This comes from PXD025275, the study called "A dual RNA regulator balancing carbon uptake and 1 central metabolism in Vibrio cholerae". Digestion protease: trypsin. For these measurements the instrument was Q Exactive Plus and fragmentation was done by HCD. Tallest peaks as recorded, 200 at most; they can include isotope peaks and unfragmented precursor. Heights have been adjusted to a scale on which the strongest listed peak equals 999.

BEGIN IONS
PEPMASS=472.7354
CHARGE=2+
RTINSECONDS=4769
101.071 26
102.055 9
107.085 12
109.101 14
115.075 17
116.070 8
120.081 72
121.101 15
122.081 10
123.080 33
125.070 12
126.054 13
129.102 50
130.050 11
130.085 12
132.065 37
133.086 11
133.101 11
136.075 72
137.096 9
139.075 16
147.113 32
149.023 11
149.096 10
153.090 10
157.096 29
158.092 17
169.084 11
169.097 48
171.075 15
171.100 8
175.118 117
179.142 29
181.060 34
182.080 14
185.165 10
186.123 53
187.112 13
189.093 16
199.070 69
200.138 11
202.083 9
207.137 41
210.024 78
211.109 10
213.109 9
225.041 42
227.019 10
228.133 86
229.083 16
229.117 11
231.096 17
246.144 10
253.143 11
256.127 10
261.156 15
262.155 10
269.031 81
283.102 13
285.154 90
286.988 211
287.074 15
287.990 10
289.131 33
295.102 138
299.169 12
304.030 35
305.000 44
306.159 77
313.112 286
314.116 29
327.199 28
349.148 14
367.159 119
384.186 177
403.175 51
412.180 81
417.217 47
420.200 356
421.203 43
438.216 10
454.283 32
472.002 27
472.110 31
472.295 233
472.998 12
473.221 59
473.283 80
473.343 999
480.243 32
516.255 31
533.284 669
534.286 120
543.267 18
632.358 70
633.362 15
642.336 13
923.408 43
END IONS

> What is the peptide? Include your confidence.
[-17.0265]-QSNVLNMR
Certainty: confident

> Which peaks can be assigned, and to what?
175.118 y(1), 306.159 y(2), 420.200 y(3), 533.284 y(4), 632.358 y(5), 417.217 y(7)^2, 199.070 b(2), 313.112 b(3), 412.180 b(4), 158.092 y(1)-NH3, 289.131 y(2)-NH3, 403.175 y(3)-NH3, 516.255 y(4)-NH3, 181.060 b(2)-H2O, 295.102 b(3)-H2O, 171.075 a(2), 384.186 a(4), 200.138 internal LN-CO, 202.083 internal SN, 228.133 internal LN, 327.199 internal NVL, 101.071 immonium Q, 314.116 b(3)+i, 421.203 y(3)+i, 534.286 y(4)+i, 633.362 y(5)+i

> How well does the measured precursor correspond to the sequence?
From the calculated m/z, 472.7346, an error of +1.8 ppm follows.